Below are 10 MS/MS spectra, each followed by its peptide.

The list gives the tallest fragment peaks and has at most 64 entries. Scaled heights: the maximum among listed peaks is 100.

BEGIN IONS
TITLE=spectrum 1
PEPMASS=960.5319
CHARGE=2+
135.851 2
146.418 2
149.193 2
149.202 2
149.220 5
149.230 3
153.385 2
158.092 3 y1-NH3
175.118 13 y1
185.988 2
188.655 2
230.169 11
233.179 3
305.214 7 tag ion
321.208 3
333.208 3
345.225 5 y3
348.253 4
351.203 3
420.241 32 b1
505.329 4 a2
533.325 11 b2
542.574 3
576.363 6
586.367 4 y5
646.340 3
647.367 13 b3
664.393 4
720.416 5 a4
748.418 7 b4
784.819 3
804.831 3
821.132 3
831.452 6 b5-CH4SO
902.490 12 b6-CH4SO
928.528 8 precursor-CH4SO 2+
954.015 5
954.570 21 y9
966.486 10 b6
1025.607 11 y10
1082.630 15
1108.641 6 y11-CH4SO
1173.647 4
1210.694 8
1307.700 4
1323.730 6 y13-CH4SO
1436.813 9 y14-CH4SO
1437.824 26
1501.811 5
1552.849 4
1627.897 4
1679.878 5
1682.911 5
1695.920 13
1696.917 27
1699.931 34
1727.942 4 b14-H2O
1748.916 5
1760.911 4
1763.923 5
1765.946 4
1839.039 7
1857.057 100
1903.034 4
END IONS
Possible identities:
* [TMTpro]-DLNTM[Oxidation]APGLTIQAVR: 99%
Mods: a TMTpro tag on the N-terminus and oxidation on M5
Chemical formula: C76[13C]7H143N21[15N]2O26S
Error: +1.1 ppm
Backbone bonds with an ion: 9 of 14
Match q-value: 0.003

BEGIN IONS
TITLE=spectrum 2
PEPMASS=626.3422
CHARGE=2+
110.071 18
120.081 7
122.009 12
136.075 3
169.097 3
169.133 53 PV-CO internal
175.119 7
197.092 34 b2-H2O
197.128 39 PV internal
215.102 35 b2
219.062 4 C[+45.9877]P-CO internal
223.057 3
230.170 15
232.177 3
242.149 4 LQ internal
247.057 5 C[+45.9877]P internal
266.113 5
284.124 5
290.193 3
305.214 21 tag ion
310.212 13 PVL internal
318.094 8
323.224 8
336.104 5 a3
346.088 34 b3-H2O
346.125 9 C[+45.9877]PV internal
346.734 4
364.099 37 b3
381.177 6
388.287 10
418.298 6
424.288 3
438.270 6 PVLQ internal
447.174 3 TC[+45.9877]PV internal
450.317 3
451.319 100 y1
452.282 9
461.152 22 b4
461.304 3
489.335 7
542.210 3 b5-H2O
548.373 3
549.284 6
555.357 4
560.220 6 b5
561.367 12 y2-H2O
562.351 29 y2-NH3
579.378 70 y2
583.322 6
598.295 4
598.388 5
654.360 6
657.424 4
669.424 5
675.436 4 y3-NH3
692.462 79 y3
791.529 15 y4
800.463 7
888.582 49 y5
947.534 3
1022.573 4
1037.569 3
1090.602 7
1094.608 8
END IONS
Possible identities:
* [+42.0106]-ATC[+45.9877]PVLQK[+304.2071]: 90%

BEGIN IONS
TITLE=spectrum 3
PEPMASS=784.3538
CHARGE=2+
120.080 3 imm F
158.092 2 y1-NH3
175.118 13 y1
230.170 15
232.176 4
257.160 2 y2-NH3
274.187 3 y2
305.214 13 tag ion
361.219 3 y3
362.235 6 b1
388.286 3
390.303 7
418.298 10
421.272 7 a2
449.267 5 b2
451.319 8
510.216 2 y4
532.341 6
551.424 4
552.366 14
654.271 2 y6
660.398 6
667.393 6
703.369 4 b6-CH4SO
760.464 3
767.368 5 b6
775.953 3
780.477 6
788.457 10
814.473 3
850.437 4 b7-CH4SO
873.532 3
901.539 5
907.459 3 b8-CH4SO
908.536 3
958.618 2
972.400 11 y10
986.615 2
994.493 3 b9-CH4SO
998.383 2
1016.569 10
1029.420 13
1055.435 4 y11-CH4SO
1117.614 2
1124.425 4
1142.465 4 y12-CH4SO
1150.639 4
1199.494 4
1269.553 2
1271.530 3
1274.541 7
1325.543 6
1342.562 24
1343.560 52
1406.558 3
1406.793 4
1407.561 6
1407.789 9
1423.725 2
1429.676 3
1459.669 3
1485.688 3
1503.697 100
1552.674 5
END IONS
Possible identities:
* [+304.2071]-GSM[+15.9949]GGGFGSC[+45.9877]SVR: 90%

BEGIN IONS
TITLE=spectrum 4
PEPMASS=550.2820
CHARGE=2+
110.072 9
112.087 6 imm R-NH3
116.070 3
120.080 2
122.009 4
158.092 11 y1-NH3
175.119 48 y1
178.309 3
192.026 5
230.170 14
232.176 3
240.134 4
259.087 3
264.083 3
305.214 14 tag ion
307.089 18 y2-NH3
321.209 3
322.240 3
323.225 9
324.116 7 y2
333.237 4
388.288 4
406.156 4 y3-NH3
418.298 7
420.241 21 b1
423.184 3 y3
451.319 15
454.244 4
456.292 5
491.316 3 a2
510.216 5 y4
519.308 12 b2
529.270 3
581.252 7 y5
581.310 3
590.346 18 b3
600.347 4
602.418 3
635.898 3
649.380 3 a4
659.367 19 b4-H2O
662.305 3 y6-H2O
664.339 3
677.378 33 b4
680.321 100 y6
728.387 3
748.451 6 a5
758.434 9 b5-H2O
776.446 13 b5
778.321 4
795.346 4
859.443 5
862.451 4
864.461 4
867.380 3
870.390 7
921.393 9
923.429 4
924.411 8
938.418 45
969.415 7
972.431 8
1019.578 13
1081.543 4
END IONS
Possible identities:
* [+304.2071]-DVASVC[+45.9877]R: 90%

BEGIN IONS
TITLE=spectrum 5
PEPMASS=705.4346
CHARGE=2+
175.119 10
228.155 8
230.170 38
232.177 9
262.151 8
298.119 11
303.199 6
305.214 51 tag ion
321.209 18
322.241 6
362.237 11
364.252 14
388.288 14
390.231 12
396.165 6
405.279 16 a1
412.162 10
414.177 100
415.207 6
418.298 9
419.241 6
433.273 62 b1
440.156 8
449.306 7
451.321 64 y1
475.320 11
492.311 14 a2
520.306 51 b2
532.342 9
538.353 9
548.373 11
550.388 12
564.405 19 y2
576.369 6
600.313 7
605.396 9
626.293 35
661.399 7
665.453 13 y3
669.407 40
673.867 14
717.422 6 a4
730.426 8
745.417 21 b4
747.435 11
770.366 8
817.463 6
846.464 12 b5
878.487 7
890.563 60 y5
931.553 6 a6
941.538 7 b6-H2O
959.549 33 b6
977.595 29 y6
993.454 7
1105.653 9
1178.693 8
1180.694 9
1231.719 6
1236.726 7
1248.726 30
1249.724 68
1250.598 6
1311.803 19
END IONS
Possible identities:
* [TMTpro]-QSPQTLK[TMTpro]: 98%
Mods: a TMTpro tag on the N-terminus and a TMTpro tag on K7
Chemical formula: C50[13C]14H110N12[15N]4O18
Error: +0.8 ppm
Backbone bonds with an ion: 5 of 6
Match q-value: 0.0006

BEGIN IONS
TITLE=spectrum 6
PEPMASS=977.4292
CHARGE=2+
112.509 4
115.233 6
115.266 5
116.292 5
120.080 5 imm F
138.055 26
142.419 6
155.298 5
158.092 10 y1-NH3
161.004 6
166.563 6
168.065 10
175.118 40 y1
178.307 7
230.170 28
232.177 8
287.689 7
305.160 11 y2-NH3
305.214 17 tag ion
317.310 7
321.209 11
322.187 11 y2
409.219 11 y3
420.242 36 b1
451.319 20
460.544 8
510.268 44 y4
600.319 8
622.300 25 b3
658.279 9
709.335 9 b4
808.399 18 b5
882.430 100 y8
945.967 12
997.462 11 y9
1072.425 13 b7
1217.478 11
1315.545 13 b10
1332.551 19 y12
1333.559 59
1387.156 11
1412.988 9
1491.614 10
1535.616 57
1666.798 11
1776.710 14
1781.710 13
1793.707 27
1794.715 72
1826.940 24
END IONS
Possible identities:
* [+304.2071]-DSDSVC[+45.9877]DSGVETSFR: 90%

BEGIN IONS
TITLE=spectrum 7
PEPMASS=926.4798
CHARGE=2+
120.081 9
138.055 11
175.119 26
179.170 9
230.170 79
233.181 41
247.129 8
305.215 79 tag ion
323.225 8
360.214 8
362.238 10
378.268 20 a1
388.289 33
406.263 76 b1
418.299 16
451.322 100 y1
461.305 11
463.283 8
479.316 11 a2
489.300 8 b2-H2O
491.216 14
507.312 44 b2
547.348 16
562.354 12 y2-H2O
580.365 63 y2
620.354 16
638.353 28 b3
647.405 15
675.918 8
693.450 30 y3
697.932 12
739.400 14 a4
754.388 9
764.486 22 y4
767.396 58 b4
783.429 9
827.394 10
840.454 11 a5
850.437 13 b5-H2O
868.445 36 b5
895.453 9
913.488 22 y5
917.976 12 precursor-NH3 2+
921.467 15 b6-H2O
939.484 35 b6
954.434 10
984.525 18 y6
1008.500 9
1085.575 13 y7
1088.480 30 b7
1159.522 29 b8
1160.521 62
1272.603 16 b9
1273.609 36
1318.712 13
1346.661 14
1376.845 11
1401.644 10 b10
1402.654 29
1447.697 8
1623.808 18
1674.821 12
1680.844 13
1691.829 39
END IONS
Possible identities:
* [+304.2071]-TTMETAC[+45.9877]ALEK[+304.2071]: 90%

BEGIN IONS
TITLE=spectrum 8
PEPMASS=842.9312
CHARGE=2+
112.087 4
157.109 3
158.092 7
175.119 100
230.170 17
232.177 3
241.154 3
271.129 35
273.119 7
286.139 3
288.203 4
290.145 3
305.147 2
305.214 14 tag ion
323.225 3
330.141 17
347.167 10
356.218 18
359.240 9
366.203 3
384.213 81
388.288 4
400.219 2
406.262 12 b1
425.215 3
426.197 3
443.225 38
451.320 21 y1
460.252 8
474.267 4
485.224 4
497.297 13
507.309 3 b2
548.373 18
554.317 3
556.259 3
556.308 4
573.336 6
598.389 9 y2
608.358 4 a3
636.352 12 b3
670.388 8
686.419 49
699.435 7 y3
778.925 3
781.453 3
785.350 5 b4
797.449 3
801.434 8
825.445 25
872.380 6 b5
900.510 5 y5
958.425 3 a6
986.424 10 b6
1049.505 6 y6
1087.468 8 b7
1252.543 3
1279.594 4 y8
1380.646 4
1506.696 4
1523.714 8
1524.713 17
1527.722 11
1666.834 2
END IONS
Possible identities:
* [+304.2071]-TTEC[+45.9877]SNTFK[+304.2071]: 90%

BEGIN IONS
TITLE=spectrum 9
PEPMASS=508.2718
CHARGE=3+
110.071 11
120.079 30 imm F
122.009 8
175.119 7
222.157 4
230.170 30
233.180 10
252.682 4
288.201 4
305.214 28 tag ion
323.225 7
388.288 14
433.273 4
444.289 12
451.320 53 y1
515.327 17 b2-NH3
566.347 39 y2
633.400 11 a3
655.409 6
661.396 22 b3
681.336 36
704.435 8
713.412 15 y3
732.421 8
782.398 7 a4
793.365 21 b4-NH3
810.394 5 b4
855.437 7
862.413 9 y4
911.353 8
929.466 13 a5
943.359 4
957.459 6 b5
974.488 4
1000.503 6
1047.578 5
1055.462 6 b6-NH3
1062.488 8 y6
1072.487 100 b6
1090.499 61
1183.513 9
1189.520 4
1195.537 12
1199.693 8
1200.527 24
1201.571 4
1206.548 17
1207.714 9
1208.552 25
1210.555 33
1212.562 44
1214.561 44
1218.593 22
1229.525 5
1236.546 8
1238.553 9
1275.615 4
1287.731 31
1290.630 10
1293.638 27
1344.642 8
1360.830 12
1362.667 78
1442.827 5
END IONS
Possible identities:
* [+304.2071]-RAEC[+45.9877]FDK[+304.2071]: 90%

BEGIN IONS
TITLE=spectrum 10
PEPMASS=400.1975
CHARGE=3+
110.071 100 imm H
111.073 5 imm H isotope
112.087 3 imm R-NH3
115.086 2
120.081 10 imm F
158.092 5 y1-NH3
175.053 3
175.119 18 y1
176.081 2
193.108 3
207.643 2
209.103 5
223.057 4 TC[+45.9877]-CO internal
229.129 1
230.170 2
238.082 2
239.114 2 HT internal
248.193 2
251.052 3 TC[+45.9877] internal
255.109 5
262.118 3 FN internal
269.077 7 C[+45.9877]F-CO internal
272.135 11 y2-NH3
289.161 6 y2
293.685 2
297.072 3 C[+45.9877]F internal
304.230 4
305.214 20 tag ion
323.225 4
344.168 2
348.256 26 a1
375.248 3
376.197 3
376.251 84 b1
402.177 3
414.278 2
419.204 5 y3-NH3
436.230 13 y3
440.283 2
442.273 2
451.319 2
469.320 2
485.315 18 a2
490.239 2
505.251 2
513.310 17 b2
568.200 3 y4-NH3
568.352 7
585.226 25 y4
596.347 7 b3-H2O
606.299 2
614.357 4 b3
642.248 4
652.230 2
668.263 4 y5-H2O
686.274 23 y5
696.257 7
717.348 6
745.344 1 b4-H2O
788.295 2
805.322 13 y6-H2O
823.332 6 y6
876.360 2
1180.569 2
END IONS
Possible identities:
* [+304.2071]-AHTC[+45.9877]FNR: 90%

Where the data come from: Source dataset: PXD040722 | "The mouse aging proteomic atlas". The biological source of the sample is Mus musculus. The digestion used trypsin. Spectra were acquired on Orbitrap Fusion Lumos.